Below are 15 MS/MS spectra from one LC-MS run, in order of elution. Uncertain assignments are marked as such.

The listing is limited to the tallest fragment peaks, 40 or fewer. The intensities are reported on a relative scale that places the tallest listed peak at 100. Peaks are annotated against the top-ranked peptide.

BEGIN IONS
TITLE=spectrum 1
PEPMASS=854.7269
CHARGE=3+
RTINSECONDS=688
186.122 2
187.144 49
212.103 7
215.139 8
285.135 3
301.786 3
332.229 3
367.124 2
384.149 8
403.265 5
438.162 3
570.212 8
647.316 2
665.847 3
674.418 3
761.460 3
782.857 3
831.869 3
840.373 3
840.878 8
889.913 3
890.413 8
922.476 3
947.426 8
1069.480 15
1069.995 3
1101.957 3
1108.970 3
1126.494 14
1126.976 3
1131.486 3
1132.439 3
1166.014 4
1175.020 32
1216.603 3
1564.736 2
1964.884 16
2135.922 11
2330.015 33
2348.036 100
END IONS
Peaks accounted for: 332.229 (y3 +GKK), 403.265 (y4 +A), 674.418 (y7 +GTI), 1216.603 (y12), 1564.736 (y16), 782.857 (y16 2+), 840.373 (y17 2+ +D), 889.913 (y18 2+ +V), 947.426 (y19 2+ +D), 1964.884 (y20 +A), 2348.036 (y24), 215.139 (b2 +TI), 831.869 (y17-NH3 2+), 2330.015 (y24-H2O), 1166.014 (y24-NH3 2+), 187.144 (a2), 186.122 (int GK), 212.103 (int PN), 384.149 (int PNGD), 570.212 (int PNGDAD)
Peptide call: TIPNGDADVDGN(-17.03)GHGTHC(+57.02)SGTIAGKK
How sure: 0.35
Could also be: nothing close

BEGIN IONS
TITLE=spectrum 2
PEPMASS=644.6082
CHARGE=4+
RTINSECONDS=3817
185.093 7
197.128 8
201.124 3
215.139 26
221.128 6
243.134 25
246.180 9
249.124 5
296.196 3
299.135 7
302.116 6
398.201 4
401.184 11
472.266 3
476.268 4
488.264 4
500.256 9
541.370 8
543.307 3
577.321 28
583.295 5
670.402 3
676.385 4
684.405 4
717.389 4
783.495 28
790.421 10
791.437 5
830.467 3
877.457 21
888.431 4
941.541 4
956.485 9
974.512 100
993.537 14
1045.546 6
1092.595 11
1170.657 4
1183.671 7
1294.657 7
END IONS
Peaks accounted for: 246.180 (y2 +VK), 476.268 (y4 +TE), 577.321 (y5 +T), 676.385 (y6 +V), 790.421 (y7 +N), 877.457 (y8 +S), 974.512 (y9 +P), 1045.546 (y10 +A), 243.134 (b2 +IE), 783.495 (b7), 1183.671 (b11), 1092.595 (b21-NH3 2+), 215.139 (a2), 185.093 (int PS), 201.124 (int VT), 221.128 (int TF-CO), 249.124 (int TF), 299.135 (int PSN), 302.116 (int PGM(+15.99)), 398.201 (int PSNV), 401.184 (int PGM(+15.99)V)
Peptide call: IETGVLK(+42.05)PGM(+15.99)VVTFAPSNVTTEVK
How sure: 0.30
Could also be: IETGVLK(+42.05)P(+15.99)GMVVTFAPSNVTTEVK (confidence 0.05)
The fragments leave the site open.

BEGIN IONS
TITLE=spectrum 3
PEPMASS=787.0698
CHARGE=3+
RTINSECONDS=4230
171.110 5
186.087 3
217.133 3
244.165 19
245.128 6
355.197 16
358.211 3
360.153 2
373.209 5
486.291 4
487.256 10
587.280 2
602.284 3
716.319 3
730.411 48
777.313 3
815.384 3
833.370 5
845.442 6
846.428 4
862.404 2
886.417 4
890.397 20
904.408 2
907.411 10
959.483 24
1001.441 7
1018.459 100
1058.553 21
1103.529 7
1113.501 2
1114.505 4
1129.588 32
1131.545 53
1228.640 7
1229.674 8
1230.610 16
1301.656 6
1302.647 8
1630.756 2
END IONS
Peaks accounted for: 244.165 (y2 +PK), 373.209 (y3 +E), 486.291 (y4 +I), 730.411 (y6 +PF), 845.442 (y7 +D), 959.483 (y8 +N), 1058.553 (y9 +V), 1129.588 (y10 +A), 1228.640 (y11 +V), 186.087 (b2 +NA), 777.313 (b7), 890.397 (b8 +I), 1018.459 (b9 +Q), 1131.545 (b10 +I), 1230.610 (b11 +V), 1301.656 (b12 +A), 815.384 (b15 2+ +VND), 355.197 (y3-H2O), 1001.441 (b9-NH3), 1114.505 (b10-NH3), 862.404 (a8), 217.133 (int PF-CO), 245.128 (int PF), 358.211 (int PFI), 360.153 (int DPF), 487.256 (int PFIE)
Peptide call: NAIEHD(-18.01)DIQIVAVNDPFIEPK
How sure: 0.40
Could also be: NAIEHDD(-18.01)IQIVAVNDPFIEPK (confidence 0.40)
The fragments leave the site open.

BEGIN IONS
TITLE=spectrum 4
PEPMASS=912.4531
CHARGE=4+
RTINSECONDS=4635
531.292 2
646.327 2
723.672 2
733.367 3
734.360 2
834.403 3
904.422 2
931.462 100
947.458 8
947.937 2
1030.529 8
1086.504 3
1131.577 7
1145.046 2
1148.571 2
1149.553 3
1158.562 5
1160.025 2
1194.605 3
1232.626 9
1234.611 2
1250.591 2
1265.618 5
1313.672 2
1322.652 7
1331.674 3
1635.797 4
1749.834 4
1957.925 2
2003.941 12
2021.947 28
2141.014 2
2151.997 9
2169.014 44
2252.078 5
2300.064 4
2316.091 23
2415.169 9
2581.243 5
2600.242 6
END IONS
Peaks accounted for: 646.327 (y5), 733.367 (y6 +S), 834.403 (y7 +T), 931.462 (y8 +P), 1030.529 (y9 +V), 1131.577 (y10 +T), 1232.626 (y11 +T), 1331.674 (y12 +V), 1194.605 (b11), 1265.618 (b12 +A), 1322.652 (b13 +G), 1749.834 (b17), 947.458 (b19 2+ +GS), 2021.947 (b20 +Q), 2169.014 (b21 +F), 723.672 (b21 3+), 2316.091 (b22 +F), 1158.562 (b22 2+), 2415.169 (b23 +V), 1313.672 (y12-H2O), 2003.941 (b20-H2O), 2151.997 (b21-NH3), 2252.078 (b22-CH4SO), 1149.553 (b22-H2O 2+), 2600.242 (b25-NH3), 2141.014 (a21)
Peptide call: HTRPGLLSM(+15.99)ANAGPNTN(+0.98)GSQFFVTTVPTSWLDGR
How sure: 0.45
Could also be: HTRPGLLSM(+15.99)ANAGPN(+0.98)TNGSQFFVTTVPTSWLDGR (confidence 0.35); HTRP(+15.99)GLLSMANAGPN(+0.98)TNGSQFFVTTVPTSWLDGR (confidence 0.05)
The fragments leave the site open.

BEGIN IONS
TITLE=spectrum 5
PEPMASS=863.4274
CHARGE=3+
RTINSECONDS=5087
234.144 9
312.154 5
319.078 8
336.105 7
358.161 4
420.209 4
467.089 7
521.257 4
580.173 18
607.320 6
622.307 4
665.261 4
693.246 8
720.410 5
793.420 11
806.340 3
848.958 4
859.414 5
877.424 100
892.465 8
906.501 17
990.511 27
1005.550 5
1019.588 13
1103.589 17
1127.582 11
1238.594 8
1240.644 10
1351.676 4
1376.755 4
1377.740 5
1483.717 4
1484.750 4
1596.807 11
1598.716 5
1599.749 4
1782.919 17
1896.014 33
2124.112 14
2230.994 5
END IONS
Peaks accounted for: 234.144 (y2 +SK), 420.209 (y4 +GE), 521.257 (y5 +T), 622.307 (y6 +T), 877.424 (y9 +PSA), 990.511 (y10 +I), 1103.589 (y11 +L), 1240.644 (y12 +H), 1483.717 (y14 +DQ), 1596.807 (y15 +L), 1782.919 (y17 +SV), 1896.014 (y18 +L), 2124.112 (y20 +DI), 336.105 (b2 +IC(+119.00)), 580.173 (b4 +ED), 693.246 (b5 +I), 806.340 (b6 +L), 859.414 (y9-H2O), 1351.676 (y13-NH3), 665.261 (a5), 358.161 (int EDI), 467.089 (int C(+119.00)ED)
Peptide call: IC(+119.00)EDILSVLDQHLIPSATTGESK
How sure: 0.90
Could also be: nothing close
Modifications: cysteinylation on C2 | Molecular formula: C109H182N28O40S2 | Theoretical neutral mass: 2587.2510 Da | Explained intensity: 71% | Stretches of unproven order: I1-C2, S7-V8, D10-Q11, P15-A17, G20-E21, S22-K23

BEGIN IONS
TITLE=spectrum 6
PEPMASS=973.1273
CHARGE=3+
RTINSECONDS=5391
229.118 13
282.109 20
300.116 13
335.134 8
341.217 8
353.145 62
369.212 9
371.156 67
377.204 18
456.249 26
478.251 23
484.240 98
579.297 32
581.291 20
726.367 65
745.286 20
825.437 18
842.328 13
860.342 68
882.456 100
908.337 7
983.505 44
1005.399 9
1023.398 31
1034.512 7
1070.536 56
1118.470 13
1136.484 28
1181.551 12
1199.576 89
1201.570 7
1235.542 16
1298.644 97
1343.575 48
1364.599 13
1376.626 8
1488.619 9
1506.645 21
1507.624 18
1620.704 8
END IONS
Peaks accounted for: 377.204 (y3 +TEK), 478.251 (y4 +T), 579.297 (y5 +T), 726.367 (y6 +F), 825.437 (y7 +V), 882.456 (y8 +G), 983.505 (y9 +T), 1070.536 (y10 +S), 1199.576 (y11 +E), 1298.644 (y12 +V), 300.116 (b3 +DPS), 371.156 (b4 +A), 484.240 (b5 +I), 581.291 (b6 +P), 1343.575 (b13), 1506.645 (b14 +Y), 282.109 (b3-H2O), 353.145 (b4-H2O), 1488.619 (b14-H2O), 229.118 (int VE), 369.212 (int PSAI)
Peptide call: DPSAIPW(+15.99)SETGADYIVESTGVFTTTEK
How sure: 0.65
Could also be: nothing close

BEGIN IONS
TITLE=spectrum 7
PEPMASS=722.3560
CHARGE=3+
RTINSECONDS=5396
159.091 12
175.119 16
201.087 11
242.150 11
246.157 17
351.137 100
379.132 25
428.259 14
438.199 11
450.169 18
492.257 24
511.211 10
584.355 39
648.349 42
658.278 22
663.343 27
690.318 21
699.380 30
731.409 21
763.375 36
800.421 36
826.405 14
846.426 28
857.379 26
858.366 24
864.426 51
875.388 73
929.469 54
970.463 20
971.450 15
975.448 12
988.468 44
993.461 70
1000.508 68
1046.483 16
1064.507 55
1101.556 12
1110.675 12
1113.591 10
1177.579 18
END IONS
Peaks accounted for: 175.119 (y1 +R), 246.157 (y2 +A), 492.257 (y4 +M(+15.99)V), 648.349 (y6 +GV), 763.375 (y7 +D), 864.426 (y8 +T), 993.461 (y9 +E), 1064.507 (y10 +A), 1177.579 (y11 +L), 875.388 (b8), 988.468 (b9 +I), 1101.556 (b10 +L), 428.259 (y4-CH4SO), 584.355 (y6-CH4SO), 699.380 (y7-CH4SO), 800.421 (y8-CH4SO), 846.426 (y8-H2O), 929.469 (y9-CH4SO), 975.448 (y9-H2O), 1000.508 (y10-CH4SO), 1046.483 (y10-H2O), 1113.591 (y11-CH4SO), 511.211 (b5-NH3), 658.278 (b6-NH3), 857.379 (b8-H2O), 858.366 (b8-NH3), 970.463 (b9-H2O), 971.450 (b9-NH3), 201.087 (int AE)
Peptide call: QGLN(+0.98)NFAEILAETDGVM(+15.99)VAR
How sure: 0.55
Could also be: QGLNN(+0.98)FAEILAETDGVM(+15.99)VAR (confidence 0.40)
The fragments leave the site open.

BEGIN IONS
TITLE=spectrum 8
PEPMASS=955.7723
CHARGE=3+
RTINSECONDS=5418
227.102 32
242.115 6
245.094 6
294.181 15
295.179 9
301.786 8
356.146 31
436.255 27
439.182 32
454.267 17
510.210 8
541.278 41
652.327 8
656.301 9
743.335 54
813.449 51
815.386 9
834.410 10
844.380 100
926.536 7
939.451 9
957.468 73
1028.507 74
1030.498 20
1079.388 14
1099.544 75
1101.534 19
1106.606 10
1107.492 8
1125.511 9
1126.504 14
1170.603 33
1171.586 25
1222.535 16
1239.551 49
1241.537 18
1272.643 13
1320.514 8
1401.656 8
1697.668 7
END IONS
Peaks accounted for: 294.181 (y2 +FK), 541.278 (y4 +GW(+3.99)), 656.301 (y5 +D), 743.335 (y6 +S), 844.380 (y7 +T), 957.468 (y8 +L), 1028.507 (y9 +A), 1099.544 (y10 +A), 242.115 (b3 +GPS), 454.267 (b5 +VL), 1125.511 (b10), 1239.551 (b11 +N), 939.451 (y8-H2O), 436.255 (b5-H2O), 652.327 (b7-H2O), 815.386 (b8-H2O), 1107.492 (b10-H2O), 1222.535 (b11-NH3), 227.102 (int PE), 356.146 (int PEE)
Peptide call: GPSVLSEYYENPEETAAALTSDGW(+3.99)FK
How sure: 0.40
Could also be: nothing close

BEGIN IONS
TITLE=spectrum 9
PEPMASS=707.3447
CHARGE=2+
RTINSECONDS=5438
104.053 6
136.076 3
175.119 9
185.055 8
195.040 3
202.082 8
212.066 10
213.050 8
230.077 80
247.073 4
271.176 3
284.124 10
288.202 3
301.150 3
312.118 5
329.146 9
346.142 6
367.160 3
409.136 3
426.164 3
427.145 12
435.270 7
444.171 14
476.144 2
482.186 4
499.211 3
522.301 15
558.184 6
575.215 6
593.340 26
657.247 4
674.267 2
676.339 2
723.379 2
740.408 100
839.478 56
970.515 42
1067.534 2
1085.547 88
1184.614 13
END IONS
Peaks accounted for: 175.119 (y1 +R), 288.202 (y2 +I), 435.270 (y3 +F), 522.301 (y4 +S), 593.340 (y5 +A), 740.408 (y6 +F), 839.478 (y7 +V), 970.515 (y8 +M), 1085.547 (y9 +D), 1184.614 (y10 +V), 230.077 (b2 +NN(+0.98)), 329.146 (b3 +V), 444.171 (b4 +D), 575.215 (b5 +M), 271.176 (y2-NH3), 723.379 (y6-NH3), 1067.534 (y9-H2O), 212.066 (b2-H2O), 213.050 (b2-NH3), 312.118 (b3-NH3), 426.164 (b4-H2O), 427.145 (b4-NH3), 558.184 (b5-NH3), 657.247 (b6-NH3), 202.082 (a2), 301.150 (a3), 247.073 (int DM), 346.142 (int VDM), 104.053 (Imm-M)
Peptide call: NN(+0.98)VDMVFASFIR
How sure: 0.90
Could also be: N(+0.98)NVDMVFASFIR (confidence 0.10)
The fragments leave the site open.
Modifications: deamidation on N2 | Molecular formula: C63H96N16O19S | Theoretical neutral mass: 1412.6758 Da | Explained intensity: 93% | Stretches of unproven order: N1-N2

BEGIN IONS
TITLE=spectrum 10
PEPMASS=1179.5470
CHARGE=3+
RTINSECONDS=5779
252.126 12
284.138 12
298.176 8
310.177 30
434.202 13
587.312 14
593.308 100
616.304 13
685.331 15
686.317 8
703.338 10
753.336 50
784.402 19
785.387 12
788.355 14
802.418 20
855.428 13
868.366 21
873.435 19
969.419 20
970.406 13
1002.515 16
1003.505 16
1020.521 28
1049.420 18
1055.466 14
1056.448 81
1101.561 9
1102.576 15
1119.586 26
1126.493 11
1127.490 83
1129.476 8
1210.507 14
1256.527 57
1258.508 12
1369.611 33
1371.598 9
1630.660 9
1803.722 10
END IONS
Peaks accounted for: 310.177 (y2 +YK), 593.308 (y4 +PW), 753.336 (y5 +C(+57.02)), 868.366 (y6 +N(+0.98)), 969.419 (y7 +T), 1056.448 (y8 +S), 1127.490 (y9 +A), 1256.527 (y10 +E), 1369.611 (y11 +L), 1630.660 (y13 +NM(+15.99)), 434.202 (b4), 703.338 (b7 +PAT), 802.418 (b8 +V), 873.435 (b9 +A), 1020.521 (b10 +F), 1119.586 (b11 +V), 685.331 (b7-H2O), 686.317 (b7-NH3), 784.402 (b8-H2O), 785.387 (b8-NH3), 855.428 (b9-H2O), 1002.515 (b10-H2O), 1003.505 (b10-NH3), 1101.561 (b11-H2O), 1102.576 (b11-NH3), 284.138 (int PW), 298.176 (int PIS)
Peptide call: VGYNPATVAFVPISGFNGDNM(+15.99)LEASTN(+0.98)C(+57.02)PWYK
How sure: 0.95
Could also be: nothing close
Modifications: oxidation on M21, deamidation on N27 and carbamidomethylation on C28 | Molecular formula: C159H230N38O50S2 | Theoretical neutral mass: 3535.6064 Da | Explained intensity: 82% | Stretches of unproven order: V1-N4, P5-T7, P12-D19, N20-M21, P29-W30, Y31-K32

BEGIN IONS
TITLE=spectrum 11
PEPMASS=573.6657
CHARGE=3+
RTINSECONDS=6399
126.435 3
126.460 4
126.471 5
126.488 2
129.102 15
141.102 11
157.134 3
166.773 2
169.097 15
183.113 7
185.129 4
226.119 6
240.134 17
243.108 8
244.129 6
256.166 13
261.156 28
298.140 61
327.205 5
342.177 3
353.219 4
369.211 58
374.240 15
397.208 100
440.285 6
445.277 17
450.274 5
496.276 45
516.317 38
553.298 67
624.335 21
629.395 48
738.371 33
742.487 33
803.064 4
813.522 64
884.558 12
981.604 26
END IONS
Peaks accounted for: 261.156 (y2 +NK), 374.240 (y3 +L), 445.277 (y4 +A), 516.317 (y5 +A), 629.395 (y6 +L), 742.487 (y7 +I), 813.522 (y8 +A), 884.558 (y9 +A), 981.604 (y10 +P), 183.113 (b2 +(+26.02)-VG), 298.140 (b3 +D), 397.208 (b4 +V), 496.276 (b5 +V), 553.298 (b6 +G), 624.335 (b7 +A), 738.371 (b8 +N), 129.102 (y1-H2O), 244.129 (y2-NH3), 369.211 (a4), 141.102 (int PA-CO), 157.134 (int AI-CO), 169.097 (int PA), 185.129 (int AI), 240.134 (int PAA), 243.108 (int GAN), 256.166 (int VVG), 327.205 (int VVGA), 342.177 (int VGAN), 353.219 (int PAAI)
Peptide call: (+26.02)-VGDVVGANPAAILAALNK
How sure: 0.90
Could also be: nothing close
Modifications: an acetaldehyde adduct on the N-terminus | Theoretical neutral mass: 1717.9727 Da | Explained intensity: 95% | Stretches of unproven order: V1-G2, N17-K18

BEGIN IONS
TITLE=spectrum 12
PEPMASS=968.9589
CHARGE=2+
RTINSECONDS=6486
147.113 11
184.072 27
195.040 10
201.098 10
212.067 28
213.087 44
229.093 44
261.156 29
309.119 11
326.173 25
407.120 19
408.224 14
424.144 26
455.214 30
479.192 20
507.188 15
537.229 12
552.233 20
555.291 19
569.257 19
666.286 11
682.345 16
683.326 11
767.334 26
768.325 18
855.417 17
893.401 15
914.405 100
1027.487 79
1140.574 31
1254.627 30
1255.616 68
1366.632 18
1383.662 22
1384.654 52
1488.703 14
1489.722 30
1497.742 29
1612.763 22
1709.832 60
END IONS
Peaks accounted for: 147.113 (y1 +K), 261.156 (y2 +N), 408.224 (y3 +F), 555.291 (y4 +F), 767.334 (y6 +D(-18.01)D), 914.405 (y7 +F), 1027.487 (y8 +L), 1140.574 (y9 +L), 1254.627 (y10 +N), 1383.662 (y11 +E), 229.093 (b2 +NN), 1366.632 (y11-NH3), 683.326 (y11-H2O 2+), 212.067 (b2-NH3), 309.119 (b3-NH3), 424.144 (b4-NH3), 537.229 (b5-NH3), 893.401 (b8-NH3), 201.098 (a2), 213.087 (int PD), 326.173 (int PDL), 455.214 (int PDLE), 507.188 (int FD(-18.01)DF), 569.257 (int PDLEN), 682.345 (int PDLENL)
Peptide call: NNPDLENLLFD(-18.01)DFFNK
How sure: 0.45
Could also be: NNPDLENLLFDD(-18.01)FFNK (confidence 0.45)
The fragments leave the site open.

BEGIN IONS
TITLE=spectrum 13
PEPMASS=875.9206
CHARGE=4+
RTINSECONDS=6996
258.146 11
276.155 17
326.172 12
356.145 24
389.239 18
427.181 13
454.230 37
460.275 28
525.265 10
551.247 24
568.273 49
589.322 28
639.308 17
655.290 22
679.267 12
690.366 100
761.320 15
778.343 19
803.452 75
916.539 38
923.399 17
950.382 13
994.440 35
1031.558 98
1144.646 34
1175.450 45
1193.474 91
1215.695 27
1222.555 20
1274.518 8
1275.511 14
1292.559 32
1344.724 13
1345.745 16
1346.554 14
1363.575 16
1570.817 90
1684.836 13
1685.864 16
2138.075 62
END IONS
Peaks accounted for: 276.155 (y2 +EK), 389.239 (y3 +I), 460.275 (y4 +A), 589.322 (y5 +E), 690.366 (y6 +T), 803.452 (y7 +I), 916.539 (y8 +L), 1031.558 (y9 +D), 1144.646 (y10 +L), 1215.695 (y11 +A), 1344.724 (y12 +E), 1570.817 (y14 +PE), 2138.075 (y19), 679.267 (b7), 778.343 (b8 +V), 950.382 (b10 +GD), 1193.474 (b13 +EGG), 1363.575 (b15 +VA), 258.146 (y2-H2O), 1175.450 (b13-H2O), 1274.518 (b14-H2O), 1275.511 (b14-NH3), 1346.554 (b15-NH3), 326.172 (int PDI), 356.145 (int PEE), 427.181 (int PEEA), 454.230 (int PDIQ), 568.273 (int PDIQN), 655.290 (int PEEALD)
Peptide call: YGQSAGN(+0.98)VGDEGGVAPDIQNPEEALDLITEAIEK
How sure: 0.55
Could also be: YGQ(+0.98)SAGNVGDEGGVAPDIQNPEEALDLITEAIEK (confidence 0.30)
The fragments leave the site open.

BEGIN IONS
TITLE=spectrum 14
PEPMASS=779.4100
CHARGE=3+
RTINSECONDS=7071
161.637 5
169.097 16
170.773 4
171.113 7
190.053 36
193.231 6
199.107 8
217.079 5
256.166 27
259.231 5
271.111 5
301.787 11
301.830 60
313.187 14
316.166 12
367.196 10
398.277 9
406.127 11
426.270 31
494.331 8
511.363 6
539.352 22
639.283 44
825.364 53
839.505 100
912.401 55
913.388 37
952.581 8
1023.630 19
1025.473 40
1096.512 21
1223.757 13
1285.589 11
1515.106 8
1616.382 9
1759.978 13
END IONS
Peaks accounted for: 639.283 (y5), 825.364 (y6 +W), 912.401 (y7 +S), 1025.473 (y8 +L), 1096.512 (y9 +A), 256.166 (b3 +AAL), 426.270 (b5 +LG), 539.352 (b6 +I), 398.277 (a5), 316.166 (int PAF), 367.196 (int PTPA)
Peptide call: AALLGIPTPAFSTALSWFD(-18.01)GYR
How sure: 0.35
Could also be: nothing close

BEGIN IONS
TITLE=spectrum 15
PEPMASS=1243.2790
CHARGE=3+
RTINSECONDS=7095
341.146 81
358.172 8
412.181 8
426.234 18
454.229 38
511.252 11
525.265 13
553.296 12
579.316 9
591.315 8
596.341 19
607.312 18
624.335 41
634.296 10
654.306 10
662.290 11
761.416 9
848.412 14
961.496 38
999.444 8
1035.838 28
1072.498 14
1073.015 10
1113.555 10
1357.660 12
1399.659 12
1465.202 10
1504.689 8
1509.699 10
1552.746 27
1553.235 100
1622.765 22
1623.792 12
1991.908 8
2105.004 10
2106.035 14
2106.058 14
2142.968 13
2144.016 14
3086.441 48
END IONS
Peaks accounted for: 1113.555 (y10), 2106.058 (y20), 1552.746 (y29 2+), 511.252 (b5), 624.335 (b6 +L), 1509.699 (b14), 1622.765 (b15 +L), 1465.202 (b27 2+), 3086.441 (y29-H2O), 607.312 (b6-NH3), 596.341 (a6), 341.146 (int PDQ), 412.181 (int APDQ), 454.229 (int PDQL), 591.315 (int PPAPID)
Peptide call: VAPDQLPPLPANEELPPAPIDSSIDKWFFISGASA plus a calcium ion in place of two protons (+37.947 Da), site not determined
How sure: 0.40
Could also be: nothing close

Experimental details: The specimen is from Sordaria macrospora. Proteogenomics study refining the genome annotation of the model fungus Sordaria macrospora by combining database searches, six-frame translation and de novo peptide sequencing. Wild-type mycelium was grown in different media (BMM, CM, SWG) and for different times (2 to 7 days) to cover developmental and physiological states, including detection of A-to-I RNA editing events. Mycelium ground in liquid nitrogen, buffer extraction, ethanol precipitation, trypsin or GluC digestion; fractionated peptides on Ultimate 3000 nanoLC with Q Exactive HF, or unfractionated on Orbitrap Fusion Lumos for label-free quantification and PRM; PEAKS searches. Conditions of this sample: strain: R19027 (wild type); genotype: wild type; genome: PRJNA391581; material: mycelium; time: 7 days; medium: BMM liquid medium; method: trypsin digestion, pH 8. Peptides were generated by digestion with trypsin.